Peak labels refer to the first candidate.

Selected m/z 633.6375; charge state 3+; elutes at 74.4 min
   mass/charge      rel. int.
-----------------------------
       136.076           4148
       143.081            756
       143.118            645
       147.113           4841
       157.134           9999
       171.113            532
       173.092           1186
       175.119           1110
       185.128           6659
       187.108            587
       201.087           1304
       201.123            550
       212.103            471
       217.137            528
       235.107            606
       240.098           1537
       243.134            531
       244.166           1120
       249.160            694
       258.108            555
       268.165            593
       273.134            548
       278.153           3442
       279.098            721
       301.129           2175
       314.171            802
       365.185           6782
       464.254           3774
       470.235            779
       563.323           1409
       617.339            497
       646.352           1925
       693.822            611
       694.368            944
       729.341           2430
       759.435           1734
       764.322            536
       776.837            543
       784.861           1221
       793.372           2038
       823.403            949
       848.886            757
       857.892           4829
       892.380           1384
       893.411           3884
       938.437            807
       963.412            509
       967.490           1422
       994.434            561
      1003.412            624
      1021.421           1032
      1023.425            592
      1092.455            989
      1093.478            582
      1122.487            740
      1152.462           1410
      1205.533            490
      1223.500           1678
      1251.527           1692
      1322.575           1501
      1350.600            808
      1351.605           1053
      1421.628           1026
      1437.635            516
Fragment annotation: 147.113 = y1, 278.153 = y2, 365.185 = y3, 464.254 = y4, 563.323 = y5, 694.368 = y6, 823.403 = y7, 938.437 = y8, 693.822 = y11++, 729.341 = y12++, 793.372 = y13++, 857.892 = y14++, 893.411 = y15++, 185.128 = b2, 314.171 = b3, 1205.533 = b10, 784.861 = y13-NH3++, 848.886 = y14-H2O++, 157.134 = a2, 173.092 = int. AE-CO, 187.108 = int. VS, 201.087 = int. AE, 240.098 = int. EQ-H2O, 258.108 = int. EQ, 279.098 = int. YD, 136.076 = Imm-Y
Call: LAEQAERYDEMVVSMK
Est. probability: 99%
Modified residues: none | Calculated mass: 1897.8914 Da | Precursor mass error: -0.4 ppm | Bond coverage: 13 of 15 | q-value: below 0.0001 | Order taken from the database: E6-Y8

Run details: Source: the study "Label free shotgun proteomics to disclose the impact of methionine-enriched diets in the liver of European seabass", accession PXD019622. Sample origin: Dicentrarchus labrax. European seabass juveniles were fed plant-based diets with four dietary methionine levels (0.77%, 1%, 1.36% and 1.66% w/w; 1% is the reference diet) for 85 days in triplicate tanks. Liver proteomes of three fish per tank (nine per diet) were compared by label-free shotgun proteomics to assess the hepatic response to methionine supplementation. Experimental condition: material: liver; time: 85 days of feeding. For digestion, trypsin was used. The measurements were made on Q Exactive.